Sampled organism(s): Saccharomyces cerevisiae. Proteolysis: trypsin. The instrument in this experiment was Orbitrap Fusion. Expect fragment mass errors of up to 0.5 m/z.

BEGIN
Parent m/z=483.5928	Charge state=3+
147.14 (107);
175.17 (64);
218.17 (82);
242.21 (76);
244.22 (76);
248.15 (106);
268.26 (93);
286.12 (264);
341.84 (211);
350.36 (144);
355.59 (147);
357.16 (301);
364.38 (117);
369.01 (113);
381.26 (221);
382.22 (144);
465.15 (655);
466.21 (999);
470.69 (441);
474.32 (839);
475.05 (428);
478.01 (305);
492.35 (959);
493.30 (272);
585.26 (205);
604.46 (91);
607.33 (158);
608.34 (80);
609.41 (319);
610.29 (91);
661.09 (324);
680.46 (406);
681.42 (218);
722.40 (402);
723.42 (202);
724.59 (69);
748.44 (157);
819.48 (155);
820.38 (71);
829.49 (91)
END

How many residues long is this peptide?
Residues: 12.

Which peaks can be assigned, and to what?
147.14 y1 +K; 248.15 y2 +T; 492.35 y4 +PF; 607.33 y5 +D; 722.40 y6 +D; 604.46 y10++; 661.09 y11++ +I; 242.21 b2 +KI; 364.38 b6++; 478.01 precursor-H2O+++; 493.30 y4 isotope; 608.34 y5 isotope; 723.42 y6 isotope

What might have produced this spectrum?
KIKDEIDDPFTK
Chance of being right: 0.99